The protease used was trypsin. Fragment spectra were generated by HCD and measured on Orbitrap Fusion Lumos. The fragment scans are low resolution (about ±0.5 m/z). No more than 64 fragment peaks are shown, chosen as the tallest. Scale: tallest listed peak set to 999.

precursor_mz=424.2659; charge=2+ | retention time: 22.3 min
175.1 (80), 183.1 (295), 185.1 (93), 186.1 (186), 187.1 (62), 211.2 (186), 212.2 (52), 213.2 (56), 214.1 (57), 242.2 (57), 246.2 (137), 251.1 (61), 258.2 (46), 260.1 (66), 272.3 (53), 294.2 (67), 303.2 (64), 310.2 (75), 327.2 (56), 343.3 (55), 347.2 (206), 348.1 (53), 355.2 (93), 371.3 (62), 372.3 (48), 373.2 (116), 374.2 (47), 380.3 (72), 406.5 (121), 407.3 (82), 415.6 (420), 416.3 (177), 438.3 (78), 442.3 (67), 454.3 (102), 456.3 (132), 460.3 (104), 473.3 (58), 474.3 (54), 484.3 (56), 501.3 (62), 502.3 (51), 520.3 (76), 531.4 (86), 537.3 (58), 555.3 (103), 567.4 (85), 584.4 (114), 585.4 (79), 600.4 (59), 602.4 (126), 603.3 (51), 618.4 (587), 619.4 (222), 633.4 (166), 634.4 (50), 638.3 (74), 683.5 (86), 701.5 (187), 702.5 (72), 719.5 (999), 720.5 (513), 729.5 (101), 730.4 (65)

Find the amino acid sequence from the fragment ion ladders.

The precursor m/z of 424.2659 at charge 2+ translates to a neutral mass of 846.517 Da.

y series from the C-terminal end, starting value H2O + H+ (19.018):
y2 246.2: +227.2 = maybe A + R, or K/Q + V, or L/I + N; order not shown
y3 347.2: +101.0 = T
y4 460.3: +113.1 = L/I
y5 531.4: +71.1 = A
y6 618.4: +87.0 = S
y7 719.5: +101.1 = T
Step from the final y ion to the whole peptide (MH+): 128.0 = K/Q

b ions, from the N-terminus, starting at a proton (1.007):
b ion 501.3: +500.3 = an unresolved gap
b ion 602.4: +101.1 = T
b ion 701.5: +99.1 = V
What remains between the final b ion and the whole peptide (MH+, less water)? 128.0 = K/Q

The assignment is KTSALTVK, and calculation gives its mass as 846.517 Da. Caveat: nothing in these steps tells L from I or K from Q.

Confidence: secure, 99%
Explained peaks:
m/z 213.2: b2-NH3
m/z 246.2: y2
m/z 347.2: y3
m/z 371.3: b4-NH3
m/z 415.6: precursor-H2O^2
m/z 442.3: y4-H2O
m/z 460.3: y4
m/z 484.3: b5-NH3
m/z 501.3: b5
m/z 531.4: y5
m/z 584.4: b6-H2O
m/z 600.4: y6-H2O
m/z 602.4: b6
m/z 603.3: b6+i
m/z 618.4: y6
m/z 619.4: y6+i
m/z 683.5: b7-H2O
m/z 701.5: b7
m/z 719.5: y7
m/z 720.5: y7+i